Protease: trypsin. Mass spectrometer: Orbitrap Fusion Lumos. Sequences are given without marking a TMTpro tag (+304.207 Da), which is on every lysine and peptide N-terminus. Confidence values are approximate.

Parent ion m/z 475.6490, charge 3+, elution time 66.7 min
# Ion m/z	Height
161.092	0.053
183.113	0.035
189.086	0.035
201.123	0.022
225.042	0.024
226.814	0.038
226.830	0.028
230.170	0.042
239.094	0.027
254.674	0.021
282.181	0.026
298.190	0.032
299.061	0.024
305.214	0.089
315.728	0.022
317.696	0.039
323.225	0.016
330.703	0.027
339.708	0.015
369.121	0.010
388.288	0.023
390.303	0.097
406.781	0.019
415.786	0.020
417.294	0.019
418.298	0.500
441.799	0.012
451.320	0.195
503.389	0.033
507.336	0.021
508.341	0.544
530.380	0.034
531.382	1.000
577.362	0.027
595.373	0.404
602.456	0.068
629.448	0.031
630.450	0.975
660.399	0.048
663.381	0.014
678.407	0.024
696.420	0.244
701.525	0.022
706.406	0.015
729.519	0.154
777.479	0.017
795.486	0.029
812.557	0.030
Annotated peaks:
451.320 y1
508.341 y2
254.674 y2^2
595.373 y3
298.190 y3^2
696.420 y4
795.486 y5
418.298 b1
531.382 b2
630.450 b3
729.519 b4
577.362 y3-H2O
678.407 y4-H2O
339.708 y4-H2O^2
777.479 y5-H2O
812.557 b5-H2O
390.303 a1
503.389 a2
602.456 a3
701.525 a4
161.092 internal TS-CO
183.113 internal VT-H2O
189.086 internal TS
201.123 internal VT
305.214 cleaved tag
Interpretation: IIVVTSGK, 0.99
Modifications: only the fixed ones | Chemical formula: C53[13C]14H119N11[15N]4O17 | Calculated monoisotopic mass: 1423.9259 Da | Measured neutral mass: 1423.925 Da